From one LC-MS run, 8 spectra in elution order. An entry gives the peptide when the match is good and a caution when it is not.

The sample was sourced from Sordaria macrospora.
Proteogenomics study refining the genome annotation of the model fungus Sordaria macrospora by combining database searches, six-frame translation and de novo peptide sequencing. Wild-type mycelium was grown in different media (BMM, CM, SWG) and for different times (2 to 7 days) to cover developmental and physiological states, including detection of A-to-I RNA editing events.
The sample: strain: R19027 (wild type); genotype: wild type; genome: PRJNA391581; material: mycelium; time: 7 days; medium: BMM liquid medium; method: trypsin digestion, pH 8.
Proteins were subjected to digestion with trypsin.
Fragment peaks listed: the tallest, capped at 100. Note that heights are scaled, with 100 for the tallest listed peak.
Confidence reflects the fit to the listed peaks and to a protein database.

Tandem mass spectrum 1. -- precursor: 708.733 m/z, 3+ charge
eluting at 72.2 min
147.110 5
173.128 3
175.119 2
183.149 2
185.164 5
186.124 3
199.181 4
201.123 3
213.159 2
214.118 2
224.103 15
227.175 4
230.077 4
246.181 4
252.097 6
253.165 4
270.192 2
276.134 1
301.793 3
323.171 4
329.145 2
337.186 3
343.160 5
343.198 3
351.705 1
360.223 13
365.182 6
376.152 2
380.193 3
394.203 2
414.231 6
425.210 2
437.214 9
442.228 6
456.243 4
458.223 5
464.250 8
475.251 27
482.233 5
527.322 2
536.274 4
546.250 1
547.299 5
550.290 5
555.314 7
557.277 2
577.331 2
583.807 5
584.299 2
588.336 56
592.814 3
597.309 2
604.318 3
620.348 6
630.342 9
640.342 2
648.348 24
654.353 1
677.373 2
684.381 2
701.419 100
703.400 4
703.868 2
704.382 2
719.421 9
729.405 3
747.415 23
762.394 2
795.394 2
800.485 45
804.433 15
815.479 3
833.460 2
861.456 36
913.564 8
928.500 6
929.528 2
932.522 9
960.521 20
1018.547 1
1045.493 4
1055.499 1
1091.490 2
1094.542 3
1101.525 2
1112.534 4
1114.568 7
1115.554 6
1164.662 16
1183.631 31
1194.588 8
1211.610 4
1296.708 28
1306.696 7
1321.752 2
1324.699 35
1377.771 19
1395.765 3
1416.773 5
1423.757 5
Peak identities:
m/z 246.181: y2
m/z 360.223: y3
m/z 475.251: y4
m/z 588.336: y5
m/z 701.419: y6
m/z 800.485: y7
m/z 913.564: y8
m/z 1164.662: y11
m/z 1377.771: y14
m/z 270.192: b2
m/z 547.299: b4
m/z 648.348: b5
m/z 747.415: b6
m/z 804.433: b7
m/z 861.456: b8
m/z 960.521: b9
m/z 1114.568: b11
m/z 1211.610: b12
m/z 1324.699: b13
m/z 1423.757: b14
m/z 343.198: y3-NH3
m/z 458.223: y4-NH3
m/z 253.165: b2-NH3
m/z 630.342: b5-H2O
m/z 729.405: b6-H2O
m/z 394.203: b7-NH3(2+)
m/z 1194.588: b12-NH3
m/z 597.309: b12-H2O(2+)
m/z 1306.696: b13-H2O
m/z 703.868: b14-NH3(2+)
m/z 620.348: a5
m/z 719.421: a6
m/z 833.460: a8
m/z 1296.708: a13
m/z 1395.765: a14
m/z 173.128: internal-TV-CO
m/z 185.164: internal-LV-CO
m/z 186.124: internal-NV-CO
m/z 199.181: internal-IL-CO
m/z 201.123: internal-TV
m/z 213.159: internal-LV
m/z 214.118: internal-NV
m/z 227.175: internal-IL
m/z 230.077: internal-DN
m/z 252.097: internal-N[Ammonia-loss]GP
m/z 329.145: internal-DNV
m/z 343.160: internal-LDN
m/z 365.182: internal-N[Ammonia-loss]GPL
m/z 442.228: internal-LDNV
m/z 456.243: internal-ILDN
Proposed sequence: IRYNTVGGVN[Ammonia-loss]GPLVILDNVK - moderate

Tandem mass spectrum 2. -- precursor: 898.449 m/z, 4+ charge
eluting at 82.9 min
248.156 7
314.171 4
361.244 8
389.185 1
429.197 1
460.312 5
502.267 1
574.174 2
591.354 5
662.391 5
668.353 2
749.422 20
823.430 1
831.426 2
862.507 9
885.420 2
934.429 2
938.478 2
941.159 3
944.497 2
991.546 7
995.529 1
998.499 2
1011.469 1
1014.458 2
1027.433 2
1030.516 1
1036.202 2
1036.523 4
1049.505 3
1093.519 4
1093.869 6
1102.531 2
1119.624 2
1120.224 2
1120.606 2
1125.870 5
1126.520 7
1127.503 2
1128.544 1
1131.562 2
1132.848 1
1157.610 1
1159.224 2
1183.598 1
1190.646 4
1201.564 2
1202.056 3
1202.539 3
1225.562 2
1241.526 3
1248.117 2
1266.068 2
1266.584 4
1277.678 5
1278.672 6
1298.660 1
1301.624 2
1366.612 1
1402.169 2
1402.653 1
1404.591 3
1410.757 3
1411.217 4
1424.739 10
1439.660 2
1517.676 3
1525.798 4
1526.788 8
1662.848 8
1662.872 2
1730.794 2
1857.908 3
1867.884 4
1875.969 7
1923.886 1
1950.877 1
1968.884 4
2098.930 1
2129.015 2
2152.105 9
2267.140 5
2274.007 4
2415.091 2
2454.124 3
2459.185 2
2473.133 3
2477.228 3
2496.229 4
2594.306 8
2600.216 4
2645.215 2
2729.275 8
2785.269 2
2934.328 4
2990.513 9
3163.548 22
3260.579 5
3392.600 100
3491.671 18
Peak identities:
m/z 248.156: y2
m/z 361.244: y3
m/z 460.312: y4
m/z 591.354: y5
m/z 662.391: y6
m/z 749.422: y7
m/z 862.507: y8
m/z 991.546: y9
m/z 1119.624: y10
m/z 1190.646: y11
m/z 1277.678: y12
m/z 1424.739: y13
m/z 1525.798: y14
m/z 1662.848: y15
m/z 1875.969: y18
m/z 938.478: y18(2+)
m/z 2152.105: y20
m/z 2267.140: y21
m/z 1183.598: y22(2+)
m/z 1248.117: y23(2+)
m/z 2594.306: y24
m/z 2990.513: y28
m/z 3392.600: y32
m/z 1131.562: y32(3+)
m/z 3491.671: y33
m/z 314.171: b3
m/z 429.197: b4
m/z 1225.562: b12
m/z 1439.660: b14
m/z 2600.216: b25
m/z 2729.275: b26
m/z 823.430: y15-NH3(2+)
m/z 2477.228: y23-H2O
m/z 3260.579: y31-NH3
m/z 2454.124: b24-H2O
m/z 389.185: internal-SAMV
m/z 1278.672: y12 13C
Proposed sequence: VVDDGN[Deamidated]GNPKVEVDYLGGVHTFSAQEISAMVLTK - strong; VVDDGNGN[Deamidated]PKVEVDYLGGVHTFSAQEISAMVLTK - very weak
Localization is not certain.
Share of listed intensity explained: 63%; Protein: non-chaperonin molecular chaperone ATPase (SMACR_04972, A0A8S8ZGD3)

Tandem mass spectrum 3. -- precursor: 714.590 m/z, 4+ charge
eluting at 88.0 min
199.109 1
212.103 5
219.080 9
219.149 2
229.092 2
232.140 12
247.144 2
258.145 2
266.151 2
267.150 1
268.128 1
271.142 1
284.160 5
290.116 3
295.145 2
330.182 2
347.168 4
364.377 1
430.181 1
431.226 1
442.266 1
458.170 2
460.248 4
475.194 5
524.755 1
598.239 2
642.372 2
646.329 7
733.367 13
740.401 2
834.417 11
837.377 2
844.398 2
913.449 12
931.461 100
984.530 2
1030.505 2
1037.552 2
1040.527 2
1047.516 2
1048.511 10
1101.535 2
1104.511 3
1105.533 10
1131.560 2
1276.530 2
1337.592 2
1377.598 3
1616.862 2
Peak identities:
m/z 232.140: y2
m/z 347.168: y3
m/z 460.248: y4
m/z 646.329: y5
m/z 733.367: y6
m/z 834.417: y7
m/z 931.461: y8
m/z 1131.560: y10
m/z 219.080: b2
m/z 290.116: b3
m/z 475.194: b5
m/z 1377.598: b14
m/z 913.449: y8-H2O
m/z 1048.511: y19-NH3(2+)
m/z 1105.533: y20-NH3(2+)
m/z 458.170: b5-NH3
m/z 199.109: internal-PT
m/z 212.103: internal-PN
m/z 219.149: internal-FV-CO
m/z 247.144: internal-FV
m/z 267.150: internal-FF-CO
m/z 295.145: internal-FF
Proposed sequence: SMANAGPNTNGSQFFVTTVPTSWLDGR - strong
Share of listed intensity explained: 81%; Protein: Peptidyl-prolyl cis-trans isomerase (SMACR_01404, A0A8S8ZUD7)

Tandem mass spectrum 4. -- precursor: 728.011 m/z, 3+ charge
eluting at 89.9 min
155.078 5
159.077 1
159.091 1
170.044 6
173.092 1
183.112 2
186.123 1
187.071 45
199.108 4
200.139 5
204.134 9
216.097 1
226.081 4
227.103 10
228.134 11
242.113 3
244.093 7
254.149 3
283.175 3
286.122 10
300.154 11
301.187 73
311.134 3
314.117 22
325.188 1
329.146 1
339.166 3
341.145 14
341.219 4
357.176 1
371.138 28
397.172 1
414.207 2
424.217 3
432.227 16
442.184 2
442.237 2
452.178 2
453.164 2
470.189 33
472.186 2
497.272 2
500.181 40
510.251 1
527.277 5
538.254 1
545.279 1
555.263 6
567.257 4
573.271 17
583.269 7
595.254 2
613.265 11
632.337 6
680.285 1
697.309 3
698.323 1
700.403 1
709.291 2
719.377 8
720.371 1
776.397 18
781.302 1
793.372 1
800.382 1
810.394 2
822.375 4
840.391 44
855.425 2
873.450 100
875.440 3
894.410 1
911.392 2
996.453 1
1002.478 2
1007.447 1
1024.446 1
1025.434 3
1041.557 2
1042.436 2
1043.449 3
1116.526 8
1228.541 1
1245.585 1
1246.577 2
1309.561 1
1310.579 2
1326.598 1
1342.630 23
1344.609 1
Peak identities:
m/z 204.134: y2
m/z 301.187: y3
m/z 432.227: y4
m/z 632.337: y6
m/z 719.377: y7
m/z 776.397: y8
m/z 873.450: y9
m/z 1116.526: y11
m/z 1245.585: y12
m/z 1342.630: y13
m/z 314.117: b3
m/z 371.138: b4
m/z 500.181: b5
m/z 613.265: b6
m/z 840.391: b8
m/z 1309.561: b12
m/z 186.123: y2-H2O
m/z 283.175: y3-H2O
m/z 1228.541: y12-NH3
m/z 595.254: b6-H2O
m/z 709.291: b7-H2O
m/z 822.375: b8-H2O
m/z 286.122: a3
m/z 472.186: a5
m/z 159.077: internal-GE-CO
m/z 187.071: internal-GE
m/z 199.108: internal-PE-CO
m/z 200.139: internal-LN-CO
m/z 216.097: internal-EN-CO
m/z 226.081: internal-EN-H2O
m/z 227.103: internal-PE
m/z 228.134: internal-LN
m/z 242.113: internal-PGS
m/z 244.093: internal-EN
m/z 300.154: internal-LGE
m/z 325.188: internal-NLP
m/z 329.146: internal-PGSS
m/z 339.166: internal-ELN-H2O
m/z 341.145: internal-PEN
m/z 341.219: internal-LNL
m/z 357.176: internal-ELN
m/z 470.189: internal-PENE
m/z 573.271: internal-PGSSIM
Proposed sequence: C[Pyro-carbamidomethyl]GLGELNLPENEPGSSIMPGK - moderate

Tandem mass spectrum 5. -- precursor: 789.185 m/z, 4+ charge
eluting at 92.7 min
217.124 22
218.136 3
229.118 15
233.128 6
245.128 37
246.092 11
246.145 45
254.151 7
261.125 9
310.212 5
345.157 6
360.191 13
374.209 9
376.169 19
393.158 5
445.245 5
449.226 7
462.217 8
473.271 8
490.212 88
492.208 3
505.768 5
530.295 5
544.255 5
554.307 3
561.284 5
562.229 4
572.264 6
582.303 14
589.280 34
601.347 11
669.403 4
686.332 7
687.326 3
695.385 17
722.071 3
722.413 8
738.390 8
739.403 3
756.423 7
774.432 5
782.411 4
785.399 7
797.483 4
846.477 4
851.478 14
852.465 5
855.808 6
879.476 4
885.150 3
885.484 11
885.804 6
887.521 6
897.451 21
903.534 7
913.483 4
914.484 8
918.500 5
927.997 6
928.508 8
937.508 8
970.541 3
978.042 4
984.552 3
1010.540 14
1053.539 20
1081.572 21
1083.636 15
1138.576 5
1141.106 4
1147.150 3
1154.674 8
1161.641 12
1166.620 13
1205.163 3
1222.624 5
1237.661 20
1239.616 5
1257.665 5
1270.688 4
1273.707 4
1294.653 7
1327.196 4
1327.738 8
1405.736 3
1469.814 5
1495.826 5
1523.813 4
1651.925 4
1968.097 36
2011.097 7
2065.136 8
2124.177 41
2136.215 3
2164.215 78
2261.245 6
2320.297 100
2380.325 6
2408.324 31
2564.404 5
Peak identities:
m/z 246.145: y2
m/z 1405.736: y12
m/z 739.403: y20(3+)
m/z 254.151: b3
m/z 530.295: b5
m/z 738.390: b7
m/z 851.478: b8
m/z 1053.539: b10
m/z 1166.620: b11
m/z 1237.661: b12
m/z 1523.813: b15
m/z 1651.925: b16
m/z 2011.097: b19
m/z 2124.177: b20
m/z 2320.297: b22
m/z 2564.404: b24
m/z 229.118: y2-NH3
m/z 1273.707: b24-H2O(2+)
m/z 1495.826: a15
m/z 310.212: internal-VPL
m/z 345.157: internal-MNV
m/z 360.191: internal-PYV
m/z 374.209: internal-PLY
m/z 376.169: internal-PFM
m/z 393.158: internal-FMN
m/z 445.245: internal-PLYA
m/z 473.271: internal-VPLY
m/z 490.212: internal-PFMN
m/z 582.303: internal-PLYAH
m/z 589.280: internal-PFMNV
m/z 686.332: internal-PVPFMN
m/z 695.385: internal-PLYAHI
Proposed sequence: GVPLYAHISDLAGTKKPYVLPVPFMNVLN - very strong
Share of listed intensity explained: 48%; Protein: Enolase (SMACR_00379, A0A8S8ZQ61)

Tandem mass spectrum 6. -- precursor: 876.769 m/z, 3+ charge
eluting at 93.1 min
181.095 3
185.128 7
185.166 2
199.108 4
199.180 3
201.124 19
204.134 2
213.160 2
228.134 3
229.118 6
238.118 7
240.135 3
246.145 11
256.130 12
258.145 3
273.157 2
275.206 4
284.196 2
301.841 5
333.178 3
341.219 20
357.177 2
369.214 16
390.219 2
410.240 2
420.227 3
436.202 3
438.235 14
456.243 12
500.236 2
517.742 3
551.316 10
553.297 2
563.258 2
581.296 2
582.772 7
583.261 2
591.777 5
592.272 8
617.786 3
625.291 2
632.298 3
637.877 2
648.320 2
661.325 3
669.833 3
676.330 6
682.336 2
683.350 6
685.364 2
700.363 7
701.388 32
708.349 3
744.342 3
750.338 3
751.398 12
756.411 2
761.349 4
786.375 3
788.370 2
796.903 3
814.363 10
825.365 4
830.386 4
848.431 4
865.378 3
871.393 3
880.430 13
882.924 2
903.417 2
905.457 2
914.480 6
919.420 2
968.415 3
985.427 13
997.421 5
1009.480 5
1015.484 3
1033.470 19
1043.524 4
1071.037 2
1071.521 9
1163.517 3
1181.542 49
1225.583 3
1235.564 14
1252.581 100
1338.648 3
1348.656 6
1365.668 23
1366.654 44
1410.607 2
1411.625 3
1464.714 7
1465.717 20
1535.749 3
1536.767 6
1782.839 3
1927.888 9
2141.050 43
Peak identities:
m/z 246.145: y2
m/z 333.178: y3
m/z 701.388: y7
m/z 905.457: y9
m/z 185.128: b2
m/z 581.296: b6
m/z 751.398: b8
m/z 1009.480: b10
m/z 1181.542: b12
m/z 1252.581: b13
m/z 1365.668: b14
m/z 1464.714: b15
m/z 1535.749: b16
m/z 796.903: b17(2+)
m/z 1927.888: b20
m/z 228.134: y2-H2O
m/z 229.118: y2-NH3
m/z 1163.517: b12-H2O
m/z 617.786: b13-H2O(2+)
m/z 238.118: internal-PTG-H2O
m/z 240.135: internal-GLS-H2O
m/z 256.130: internal-PTG
m/z 258.145: internal-GLS
m/z 284.196: internal-ALV
m/z 341.219: internal-LVAG
m/z 357.177: internal-GDAL
m/z 369.214: internal-PTGL
m/z 456.243: internal-PTGLS
Proposed sequence: ALTGHTGLEEGDALVAGMGFPTGLSIN - very strong
Share of listed intensity explained: 46%; Protein: Methionine aminopeptidase 2 (SMACR_05580, A0A8S8ZGL3)

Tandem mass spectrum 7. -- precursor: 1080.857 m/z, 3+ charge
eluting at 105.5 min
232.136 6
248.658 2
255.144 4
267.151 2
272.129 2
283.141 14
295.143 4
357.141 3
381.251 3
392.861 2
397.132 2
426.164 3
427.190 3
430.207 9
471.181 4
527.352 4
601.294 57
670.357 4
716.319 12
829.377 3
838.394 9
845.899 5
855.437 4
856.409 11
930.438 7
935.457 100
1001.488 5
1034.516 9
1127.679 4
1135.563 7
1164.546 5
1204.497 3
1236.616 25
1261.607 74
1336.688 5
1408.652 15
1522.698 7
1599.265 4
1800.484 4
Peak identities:
m/z 601.294: y5
m/z 716.319: y6
m/z 930.438: y8
m/z 1001.488: y9
m/z 1164.546: y10
m/z 1261.607: y11
m/z 1408.652: y12
m/z 1522.698: y13
m/z 845.899: y15(2+)
m/z 283.141: internal-NPA
m/z 430.207: internal-PANF
Proposed sequence: STLFQAITKC[Carbamidomethyl]N[Deamidated]LGNPANFPYATIDPEEAR as its M+1 isotope - very weak; STLFQAITKC[Carbamidomethyl]NLGN[Deamidated]PANFPYATIDPEEAR as its M+1 isotope - very weak; STLFQ[Deamidated]AITKC[Carbamidomethyl]NLGNPANFPYATIDPEEAR as its M+1 isotope - very weak; STLFQAITKC[Carbamidomethyl]NLGNPANFPYATIDPEEAR as its M+2 isotope - very weak
The extra dalton could be deamidation or an isotope peak.
Protein: Obg-like ATPase 1 (SMACR_04940, A0A8S8ZFH1)

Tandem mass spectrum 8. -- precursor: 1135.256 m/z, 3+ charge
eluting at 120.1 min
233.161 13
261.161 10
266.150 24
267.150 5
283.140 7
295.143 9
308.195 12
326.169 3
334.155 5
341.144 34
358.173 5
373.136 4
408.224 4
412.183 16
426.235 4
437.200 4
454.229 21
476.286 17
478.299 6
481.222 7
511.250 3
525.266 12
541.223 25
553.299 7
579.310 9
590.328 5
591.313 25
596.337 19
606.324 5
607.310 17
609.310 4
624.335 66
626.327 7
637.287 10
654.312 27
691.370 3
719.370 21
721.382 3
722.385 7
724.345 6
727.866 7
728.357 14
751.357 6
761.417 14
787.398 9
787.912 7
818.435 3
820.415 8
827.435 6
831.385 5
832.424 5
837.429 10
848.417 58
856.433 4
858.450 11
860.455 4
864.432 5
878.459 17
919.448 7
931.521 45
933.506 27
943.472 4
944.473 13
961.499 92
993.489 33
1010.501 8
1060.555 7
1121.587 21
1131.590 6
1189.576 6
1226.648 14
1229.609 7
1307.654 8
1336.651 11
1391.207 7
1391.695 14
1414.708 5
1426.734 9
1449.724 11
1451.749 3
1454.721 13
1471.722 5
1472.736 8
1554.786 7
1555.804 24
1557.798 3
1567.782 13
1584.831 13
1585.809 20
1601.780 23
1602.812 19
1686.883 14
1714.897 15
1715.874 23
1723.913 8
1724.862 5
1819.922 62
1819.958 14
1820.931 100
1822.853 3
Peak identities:
m/z 827.435: y6
m/z 1229.609: y10
m/z 1554.786: y13
m/z 1819.922: y16
m/z 511.250: b5
m/z 624.335: b6
m/z 721.382: b7
m/z 818.435: b8
m/z 931.521: b9
m/z 1471.722: b14
m/z 1584.831: b15
m/z 606.324: b6-H2O
m/z 607.310: b6-NH3
m/z 1454.721: b14-NH3
m/z 1567.782: b15-NH3
m/z 596.337: a6
m/z 1472.736: b14 13C
m/z 1820.931: y16 13C
Proposed sequence: VAPDQLPPLPANEELPPAPIDSSIDKWFFIS - strong
Share of listed intensity explained: 28%; Protein: Inorganic pyrophosphatase (SMACR_00229, A0A8S9A903)